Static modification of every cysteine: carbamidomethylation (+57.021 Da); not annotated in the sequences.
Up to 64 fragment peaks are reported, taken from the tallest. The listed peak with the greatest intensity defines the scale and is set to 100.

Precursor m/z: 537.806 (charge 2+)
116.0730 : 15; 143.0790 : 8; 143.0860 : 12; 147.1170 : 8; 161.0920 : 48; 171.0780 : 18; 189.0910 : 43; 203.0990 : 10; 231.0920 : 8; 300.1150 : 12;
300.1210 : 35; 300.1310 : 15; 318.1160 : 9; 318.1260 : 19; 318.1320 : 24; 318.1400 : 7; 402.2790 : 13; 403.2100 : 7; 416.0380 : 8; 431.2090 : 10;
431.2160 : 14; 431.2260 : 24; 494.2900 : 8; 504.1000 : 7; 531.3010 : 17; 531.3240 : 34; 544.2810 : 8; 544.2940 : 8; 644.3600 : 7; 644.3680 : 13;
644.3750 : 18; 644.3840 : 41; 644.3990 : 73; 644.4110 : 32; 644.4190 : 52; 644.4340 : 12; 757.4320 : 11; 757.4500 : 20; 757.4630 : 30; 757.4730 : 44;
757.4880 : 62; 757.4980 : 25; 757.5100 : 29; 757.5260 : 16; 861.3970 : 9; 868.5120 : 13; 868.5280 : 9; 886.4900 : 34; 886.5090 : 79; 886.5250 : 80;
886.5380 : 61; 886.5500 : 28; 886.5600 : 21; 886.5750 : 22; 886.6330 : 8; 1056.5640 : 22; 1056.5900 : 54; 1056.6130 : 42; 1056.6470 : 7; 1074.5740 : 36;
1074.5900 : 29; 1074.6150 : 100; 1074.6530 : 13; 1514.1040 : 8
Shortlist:
- STEILEAALK	99%
Modified residues: none
Elemental formula: C47H83N11O17
Backbone bonds with an ion: 6 of 9
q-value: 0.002
Cleavage: one end was not made by the enzyme
Residues whose order the peaks leave open: A7-K10
Peaks accounted for: a2 (161.0920), b2-H2O (171.0780), b2 (189.0910), b3-H2O (300.1210), b3 (318.1320), y4 (402.2790), b4 (431.2160), y9 2+ (494.2900), y5 (531.3240), b5 (544.2940), y6 (644.3990), y7 (757.4880), y8-H2O (868.5120), y8 (886.5250), parent (1074.6150)

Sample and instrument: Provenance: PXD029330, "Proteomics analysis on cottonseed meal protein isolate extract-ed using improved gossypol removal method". This sample is of Gossypium hirsutum origin. Conditions of this sample: material: cottonseed meal protein isolate; treatment: gossypol removal (phosphoric acid in ethanol). For digestion, trypsin was used. Data acquired on TripleTOF 6600.